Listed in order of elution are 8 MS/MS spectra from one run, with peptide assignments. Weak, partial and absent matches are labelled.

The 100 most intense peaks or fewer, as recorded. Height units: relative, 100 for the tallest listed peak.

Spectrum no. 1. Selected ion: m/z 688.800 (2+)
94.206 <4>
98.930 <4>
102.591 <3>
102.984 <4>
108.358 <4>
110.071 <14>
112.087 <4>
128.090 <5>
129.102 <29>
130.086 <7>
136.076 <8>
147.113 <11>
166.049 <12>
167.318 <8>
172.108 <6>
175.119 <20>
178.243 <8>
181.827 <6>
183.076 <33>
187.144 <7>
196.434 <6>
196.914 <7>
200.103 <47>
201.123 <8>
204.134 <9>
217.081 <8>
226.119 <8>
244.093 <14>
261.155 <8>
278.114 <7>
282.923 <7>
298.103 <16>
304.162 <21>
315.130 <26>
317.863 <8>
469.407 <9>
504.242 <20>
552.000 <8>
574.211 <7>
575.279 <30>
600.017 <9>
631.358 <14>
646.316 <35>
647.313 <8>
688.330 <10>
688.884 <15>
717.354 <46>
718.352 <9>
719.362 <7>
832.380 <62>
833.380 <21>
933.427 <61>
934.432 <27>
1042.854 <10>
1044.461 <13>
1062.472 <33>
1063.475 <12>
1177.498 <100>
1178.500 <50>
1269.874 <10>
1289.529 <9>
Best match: AQDETDAAAAEER 0.99
Explained peaks: 112.087 -> immonium R-17, 172.108 -> a2, 175.119 -> y1, 183.076 -> b2-17, 200.103 -> b2, 217.081 -> int TD, 244.093 -> int QD, 298.103 -> b3-17, 304.162 -> y2, 315.130 -> b3, 504.242 -> y4, 575.279 -> y5, 646.316 -> y6, 647.313 -> y6 M+1, 717.354 -> y7, 718.352 -> y7 M+1, 719.362 -> y7 M+2, 832.380 -> y8, 833.380 -> y8 M+1, 933.427 -> y9, 934.432 -> y9 M+1, 1044.461 -> y10-18, 1062.472 -> y10, 1063.475 -> y10 M+1, 1177.498 -> y11, 1178.500 -> y11 M+1

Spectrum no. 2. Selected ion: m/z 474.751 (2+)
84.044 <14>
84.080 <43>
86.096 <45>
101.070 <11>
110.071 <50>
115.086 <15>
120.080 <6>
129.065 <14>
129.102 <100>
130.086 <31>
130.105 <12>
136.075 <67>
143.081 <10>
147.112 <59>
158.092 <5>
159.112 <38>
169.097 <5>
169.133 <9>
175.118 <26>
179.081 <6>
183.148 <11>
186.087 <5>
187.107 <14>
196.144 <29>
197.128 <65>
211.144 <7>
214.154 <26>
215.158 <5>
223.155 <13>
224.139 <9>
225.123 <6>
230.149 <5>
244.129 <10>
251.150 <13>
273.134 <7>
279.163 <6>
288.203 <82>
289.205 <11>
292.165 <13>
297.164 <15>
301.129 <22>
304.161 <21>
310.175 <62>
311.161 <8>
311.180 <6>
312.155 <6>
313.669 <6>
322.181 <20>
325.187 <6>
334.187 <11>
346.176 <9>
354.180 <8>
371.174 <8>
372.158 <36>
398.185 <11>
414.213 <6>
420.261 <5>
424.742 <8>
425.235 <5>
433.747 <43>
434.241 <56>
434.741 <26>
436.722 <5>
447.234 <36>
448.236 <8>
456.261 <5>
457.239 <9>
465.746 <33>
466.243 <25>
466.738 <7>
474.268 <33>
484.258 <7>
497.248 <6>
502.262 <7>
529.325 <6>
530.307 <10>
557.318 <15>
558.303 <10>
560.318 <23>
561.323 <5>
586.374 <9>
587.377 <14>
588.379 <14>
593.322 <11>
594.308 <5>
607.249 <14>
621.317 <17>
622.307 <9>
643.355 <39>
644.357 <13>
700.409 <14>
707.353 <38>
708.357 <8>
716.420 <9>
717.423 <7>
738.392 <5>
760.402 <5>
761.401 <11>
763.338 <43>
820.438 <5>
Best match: QIM[Oxidation]LHYK 0.99
Explained peaks: 84.044 -> immonium Q-17, 84.080 -> immonium K-17, 86.096 -> immonium L/I, 101.070 -> a1, 110.071 -> immonium H, 129.102 -> y1-18, 130.086 -> y1-17, 130.105 -> y1-18 M+1, 136.075 -> immonium Y, 147.112 -> y1, 214.154 -> a2, 215.158 -> a2 M+1, 224.139 -> b2-18, 225.123 -> b2-17, 292.165 -> y2-18, 310.175 -> y2, 311.161 -> b5-18^2, 311.180 -> y2 M+1, 322.181 -> y5-64^2, 325.187 -> b3-64, 354.180 -> y5^2, 371.174 -> b3-18, 372.158 -> b3-17, 398.185 -> int M[Oxidation]LH, 414.213 -> int LHY, 447.234 -> y3, 448.236 -> y3 M+1, 465.746 -> prec-18^2, 484.258 -> b4-18, 560.318 -> y4, 561.323 -> y4 M+1, 621.317 -> b5-18, 643.355 -> y5-64, 644.357 -> y5-64 M+1, 707.353 -> y5, 708.357 -> y5 M+1, 738.392 -> b6-64, 820.438 -> y6

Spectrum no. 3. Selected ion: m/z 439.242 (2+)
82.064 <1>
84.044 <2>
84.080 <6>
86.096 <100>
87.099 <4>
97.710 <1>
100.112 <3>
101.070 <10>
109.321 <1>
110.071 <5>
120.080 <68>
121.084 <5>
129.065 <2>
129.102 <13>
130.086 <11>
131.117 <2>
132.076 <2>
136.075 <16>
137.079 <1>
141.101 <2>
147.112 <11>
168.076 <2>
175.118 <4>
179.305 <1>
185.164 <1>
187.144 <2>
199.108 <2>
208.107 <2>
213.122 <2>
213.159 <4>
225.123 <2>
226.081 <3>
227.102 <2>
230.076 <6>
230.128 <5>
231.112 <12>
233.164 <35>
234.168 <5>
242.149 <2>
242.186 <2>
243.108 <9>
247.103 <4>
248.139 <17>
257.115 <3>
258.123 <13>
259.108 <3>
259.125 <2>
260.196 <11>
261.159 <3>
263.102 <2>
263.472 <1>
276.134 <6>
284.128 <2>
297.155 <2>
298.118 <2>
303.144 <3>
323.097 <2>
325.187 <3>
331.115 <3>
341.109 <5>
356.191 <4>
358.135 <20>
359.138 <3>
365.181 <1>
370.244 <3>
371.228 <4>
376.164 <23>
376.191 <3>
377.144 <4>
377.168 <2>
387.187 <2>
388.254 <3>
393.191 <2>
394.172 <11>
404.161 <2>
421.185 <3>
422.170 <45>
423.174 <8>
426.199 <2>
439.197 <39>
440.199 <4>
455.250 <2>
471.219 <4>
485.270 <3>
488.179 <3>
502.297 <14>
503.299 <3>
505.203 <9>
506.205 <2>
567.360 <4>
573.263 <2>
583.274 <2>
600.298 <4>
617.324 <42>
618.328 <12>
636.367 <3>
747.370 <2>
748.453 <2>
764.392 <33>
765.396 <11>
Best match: LFDNQLK 0.99
Explained peaks: 84.044 -> immonium Q-17, 84.080 -> immonium K-17, 86.096 -> immonium L/I, 87.099 -> immonium L/I M+1, 101.070 -> immonium Q, 120.080 -> immonium F, 121.084 -> immonium F M+1, 129.102 -> y1-18, 130.086 -> y1-17, 147.112 -> y1, 230.076 -> int DN, 233.164 -> a2, 234.168 -> a2 M+1, 242.149 -> int QL, 242.186 -> y2-18, 243.108 -> int NQ, 260.196 -> y2, 261.159 -> b2, 263.102 -> int FD, 356.191 -> int NQL, 358.135 -> int DNQ, 359.138 -> int DNQ M+1, 370.244 -> y3-18, 371.228 -> y3-17, 377.144 -> int FDN, 388.254 -> y3, 471.219 -> int DNQL, 485.270 -> y4-17, 502.297 -> y4, 503.299 -> y4 M+1, 505.203 -> int FDNQ, 506.205 -> int FDNQ M+1, 600.298 -> y5-17, 617.324 -> y5, 618.328 -> y5 M+1, 747.370 -> y6-17, 764.392 -> y6, 765.396 -> y6 M+1

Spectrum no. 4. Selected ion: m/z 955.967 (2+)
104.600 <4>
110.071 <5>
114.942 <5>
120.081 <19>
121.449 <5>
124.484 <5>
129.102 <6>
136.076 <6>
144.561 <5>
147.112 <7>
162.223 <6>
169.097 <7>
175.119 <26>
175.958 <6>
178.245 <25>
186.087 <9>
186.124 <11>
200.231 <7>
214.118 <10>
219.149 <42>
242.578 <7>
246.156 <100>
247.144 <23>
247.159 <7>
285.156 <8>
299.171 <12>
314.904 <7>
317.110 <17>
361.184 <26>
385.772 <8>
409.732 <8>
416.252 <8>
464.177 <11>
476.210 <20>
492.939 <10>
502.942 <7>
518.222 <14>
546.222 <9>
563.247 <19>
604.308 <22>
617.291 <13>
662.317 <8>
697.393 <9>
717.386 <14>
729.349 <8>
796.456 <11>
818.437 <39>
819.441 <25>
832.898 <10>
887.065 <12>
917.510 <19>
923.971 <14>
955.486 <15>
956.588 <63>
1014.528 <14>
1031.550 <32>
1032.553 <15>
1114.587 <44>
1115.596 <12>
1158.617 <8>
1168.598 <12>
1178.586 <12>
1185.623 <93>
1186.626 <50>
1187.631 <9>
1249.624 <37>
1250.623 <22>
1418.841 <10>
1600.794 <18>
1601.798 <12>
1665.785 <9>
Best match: VFSDNVAM[Oxidation]NVTLKDDAR 0.99
Explained peaks: 120.081 -> immonium F, 175.119 -> y1, 186.124 -> int NV-28, 214.118 -> int NV, 219.149 -> a2, 246.156 -> y2, 247.144 -> b2, 247.159 -> y2 M+1, 285.156 -> int NVA, 317.110 -> int SDN, 361.184 -> y3, 464.177 -> int FSDN, 476.210 -> y4, 546.222 -> b5-17, 563.247 -> b5, 604.308 -> y5, 662.317 -> b6, 717.386 -> y6, 818.437 -> y7, 819.441 -> y7 M+1, 832.898 -> y15^2, 917.510 -> y8, 923.971 -> prec-64^2, 1014.528 -> y9-17, 1031.550 -> y9, 1032.553 -> y9 M+1, 1114.587 -> y10-64, 1115.596 -> y10-64 M+1, 1178.586 -> y10, 1185.623 -> y11-64, 1186.626 -> y11-64 M+1, 1187.631 -> y11-64 M+2, 1249.624 -> y11, 1250.623 -> y11 M+1, 1600.794 -> y15-64, 1601.798 -> y15-64 M+1, 1665.785 -> b15

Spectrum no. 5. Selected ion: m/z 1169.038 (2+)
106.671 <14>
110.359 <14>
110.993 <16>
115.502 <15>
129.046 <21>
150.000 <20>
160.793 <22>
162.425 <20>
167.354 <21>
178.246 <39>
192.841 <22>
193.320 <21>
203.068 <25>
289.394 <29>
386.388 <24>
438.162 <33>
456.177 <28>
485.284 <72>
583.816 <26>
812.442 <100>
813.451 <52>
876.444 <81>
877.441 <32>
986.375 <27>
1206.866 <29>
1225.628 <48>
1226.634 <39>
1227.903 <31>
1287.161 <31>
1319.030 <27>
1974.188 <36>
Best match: GADSEAETTSVADNIPFM[Oxidation]PVNR 0.60; else another sequence or form 0.40
Explained peaks: 485.284 -> y4, 812.442 -> y7-64, 813.451 -> y7-64 M+1, 876.444 -> y7, 877.441 -> y7 M+1, 1225.628 -> y11-64, 1226.634 -> y11-64 M+1

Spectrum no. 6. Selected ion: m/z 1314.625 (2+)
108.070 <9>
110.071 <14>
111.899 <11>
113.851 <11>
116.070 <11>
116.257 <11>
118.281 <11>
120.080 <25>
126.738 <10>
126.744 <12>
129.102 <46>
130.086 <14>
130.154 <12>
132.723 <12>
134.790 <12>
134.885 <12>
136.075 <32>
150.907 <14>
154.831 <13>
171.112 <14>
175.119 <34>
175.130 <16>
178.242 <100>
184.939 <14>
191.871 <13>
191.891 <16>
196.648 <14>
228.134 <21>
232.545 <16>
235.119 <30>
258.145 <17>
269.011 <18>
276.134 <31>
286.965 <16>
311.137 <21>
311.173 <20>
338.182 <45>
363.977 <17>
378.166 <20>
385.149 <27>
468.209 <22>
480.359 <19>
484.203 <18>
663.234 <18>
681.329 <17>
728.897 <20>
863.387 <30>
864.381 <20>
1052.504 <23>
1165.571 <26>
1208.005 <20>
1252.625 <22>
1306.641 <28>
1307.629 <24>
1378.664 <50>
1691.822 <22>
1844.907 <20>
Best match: FQLPHEGELAEPDIEIELDDYR 0.60; else FQLPHEGEIAEPDIEIELDDYR 0.30
Explained peaks (top candidate): 110.071 -> immonium H, 120.080 -> immonium F, 136.075 -> immonium Y, 175.119 -> y1, 276.134 -> b2, 338.182 -> y2, 1165.571 -> y9

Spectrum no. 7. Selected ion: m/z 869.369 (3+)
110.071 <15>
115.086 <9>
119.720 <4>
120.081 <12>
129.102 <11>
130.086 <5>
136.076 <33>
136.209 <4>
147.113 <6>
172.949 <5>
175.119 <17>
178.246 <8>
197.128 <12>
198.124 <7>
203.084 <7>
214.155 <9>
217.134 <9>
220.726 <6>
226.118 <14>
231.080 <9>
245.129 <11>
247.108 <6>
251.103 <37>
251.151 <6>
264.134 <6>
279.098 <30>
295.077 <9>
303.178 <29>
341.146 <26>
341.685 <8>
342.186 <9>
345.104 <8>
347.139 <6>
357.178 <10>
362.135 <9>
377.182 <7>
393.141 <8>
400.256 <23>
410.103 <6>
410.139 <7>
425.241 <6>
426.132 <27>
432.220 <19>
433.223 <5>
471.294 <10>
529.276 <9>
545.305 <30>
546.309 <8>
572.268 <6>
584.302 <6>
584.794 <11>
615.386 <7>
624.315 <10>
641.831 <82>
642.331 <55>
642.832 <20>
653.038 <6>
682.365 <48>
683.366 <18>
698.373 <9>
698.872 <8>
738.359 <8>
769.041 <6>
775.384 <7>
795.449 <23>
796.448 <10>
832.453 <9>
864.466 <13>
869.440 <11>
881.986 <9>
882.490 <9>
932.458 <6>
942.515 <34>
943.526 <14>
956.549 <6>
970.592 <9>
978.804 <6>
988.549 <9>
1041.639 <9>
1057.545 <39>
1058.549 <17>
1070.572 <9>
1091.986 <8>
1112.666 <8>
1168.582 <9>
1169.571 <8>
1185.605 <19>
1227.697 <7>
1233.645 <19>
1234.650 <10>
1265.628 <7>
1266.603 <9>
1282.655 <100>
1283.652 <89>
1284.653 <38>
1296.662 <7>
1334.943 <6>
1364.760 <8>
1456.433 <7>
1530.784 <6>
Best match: DYM[Oxidation]MM[Oxidation]DNDYLPQDFLHLEQR 0.45; else DYMM[Oxidation]M[Oxidation]DNDYLPQDFLHLEQR 0.30; else DYM[Oxidation]M[Oxidation]MDNDYLPQDFLHLEQR 0.20
Explained peaks (top candidate): 110.071 -> immonium H, 120.081 -> immonium F, 136.076 -> immonium Y, 175.119 -> y1, 198.124 -> int PQ-28, 226.118 -> int PQ, 251.103 -> a2, 251.151 -> int LH, 279.098 -> b2, 303.178 -> y2, 341.146 -> int PQD, 341.685 -> y5^2, 345.104 -> int DND, 362.135 -> b3-64, 393.141 -> int NDY, 426.132 -> b3, 432.220 -> y3, 433.223 -> y3 M+1, 529.276 -> y8^2, 545.305 -> y4, 546.309 -> y4 M+1, 584.302 -> y9-18^2, 584.794 -> y9-17^2, 641.831 -> y10^2, 642.331 -> y10^2 M+1, 642.832 -> y10^2 M+2, 682.365 -> y5, 683.366 -> y5 M+1, 698.373 -> y11^2, 698.872 -> y11^2 M+1, 738.359 -> int PQDFLH, 795.449 -> y6, 796.448 -> y6 M+1, 942.515 -> y7, 943.526 -> y7 M+1, 1057.545 -> y8, 1058.549 -> y8 M+1, 1168.582 -> y9-17, 1185.605 -> y9, 1265.628 -> y10-17, 1282.655 -> y10, 1283.652 -> y10 M+1, 1284.653 -> y10 M+2
Probable second peptide in the scan: QLDIYNVVVEAHDAALELSKPGVK/3 at m/z 870.14, with 147.113 -> y1, 357.178 -> b3, 400.256 -> y4, 615.386 -> y6, 970.592 -> y9, 1112.666 -> y11, 1227.697 -> y12, 1364.760 -> y13

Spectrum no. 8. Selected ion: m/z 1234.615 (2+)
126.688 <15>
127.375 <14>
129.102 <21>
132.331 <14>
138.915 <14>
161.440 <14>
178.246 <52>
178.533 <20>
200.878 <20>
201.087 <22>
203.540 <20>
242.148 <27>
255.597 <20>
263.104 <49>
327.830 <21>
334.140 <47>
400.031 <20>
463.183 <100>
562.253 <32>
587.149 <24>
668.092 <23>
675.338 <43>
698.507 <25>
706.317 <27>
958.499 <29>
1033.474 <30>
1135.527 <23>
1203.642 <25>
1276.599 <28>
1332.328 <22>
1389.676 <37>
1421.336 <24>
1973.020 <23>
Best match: DFAEVLLQYLKDNGGVC[Carbamidomethyl]NLGDK 0.90
Explained peaks: 129.102 -> y1-18, 201.087 -> int AE, 263.104 -> b2, 334.140 -> b3, 463.183 -> b4, 562.253 -> b5, 675.338 -> b6, 706.317 -> y6, 1033.474 -> y10, 1276.599 -> y12, 1389.676 -> y13

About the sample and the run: The sample under study is from Prevotella intermedia ATCC 25611 = DSM 20706. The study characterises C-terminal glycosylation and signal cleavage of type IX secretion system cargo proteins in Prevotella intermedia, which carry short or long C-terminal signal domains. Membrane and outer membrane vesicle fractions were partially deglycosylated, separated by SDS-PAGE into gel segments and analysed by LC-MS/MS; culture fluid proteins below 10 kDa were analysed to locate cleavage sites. Proteins were digested with trypsin. Mass spectrometer: Orbitrap Fusion Lumos.